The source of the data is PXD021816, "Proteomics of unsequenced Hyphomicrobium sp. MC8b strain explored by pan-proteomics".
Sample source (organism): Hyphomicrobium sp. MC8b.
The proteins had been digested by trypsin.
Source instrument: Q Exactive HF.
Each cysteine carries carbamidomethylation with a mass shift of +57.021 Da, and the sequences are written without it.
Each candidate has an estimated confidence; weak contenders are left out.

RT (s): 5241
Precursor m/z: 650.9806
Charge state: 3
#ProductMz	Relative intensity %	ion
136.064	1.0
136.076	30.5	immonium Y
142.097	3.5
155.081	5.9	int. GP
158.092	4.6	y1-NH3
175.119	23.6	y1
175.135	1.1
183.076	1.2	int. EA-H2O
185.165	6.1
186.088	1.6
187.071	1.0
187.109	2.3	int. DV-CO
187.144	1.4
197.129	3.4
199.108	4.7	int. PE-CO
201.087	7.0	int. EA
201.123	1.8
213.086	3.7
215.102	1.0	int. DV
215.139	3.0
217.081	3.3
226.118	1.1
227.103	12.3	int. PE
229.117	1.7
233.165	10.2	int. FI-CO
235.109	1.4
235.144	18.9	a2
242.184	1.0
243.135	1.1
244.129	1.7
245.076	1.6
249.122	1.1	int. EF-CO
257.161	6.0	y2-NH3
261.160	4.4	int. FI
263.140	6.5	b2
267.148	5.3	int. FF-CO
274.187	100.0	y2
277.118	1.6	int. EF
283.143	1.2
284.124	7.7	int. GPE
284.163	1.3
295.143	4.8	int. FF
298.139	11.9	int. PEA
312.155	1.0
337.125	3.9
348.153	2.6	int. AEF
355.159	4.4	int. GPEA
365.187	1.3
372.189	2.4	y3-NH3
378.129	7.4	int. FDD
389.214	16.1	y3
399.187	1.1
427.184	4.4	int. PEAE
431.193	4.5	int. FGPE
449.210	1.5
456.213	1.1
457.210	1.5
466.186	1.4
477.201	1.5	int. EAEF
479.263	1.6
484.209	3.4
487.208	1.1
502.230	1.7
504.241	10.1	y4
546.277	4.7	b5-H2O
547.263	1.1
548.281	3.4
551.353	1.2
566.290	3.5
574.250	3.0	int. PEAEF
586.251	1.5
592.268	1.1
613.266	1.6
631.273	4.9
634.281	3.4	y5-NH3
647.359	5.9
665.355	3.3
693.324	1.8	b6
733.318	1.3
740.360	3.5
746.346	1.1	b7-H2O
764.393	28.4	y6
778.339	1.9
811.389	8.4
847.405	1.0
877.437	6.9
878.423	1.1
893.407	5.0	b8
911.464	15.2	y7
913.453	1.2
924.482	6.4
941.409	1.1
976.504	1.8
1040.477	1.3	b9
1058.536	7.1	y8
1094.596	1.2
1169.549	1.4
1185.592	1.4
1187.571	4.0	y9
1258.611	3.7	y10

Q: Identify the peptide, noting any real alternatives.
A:
1. VYFGPEAEFFIFDDVR [99%]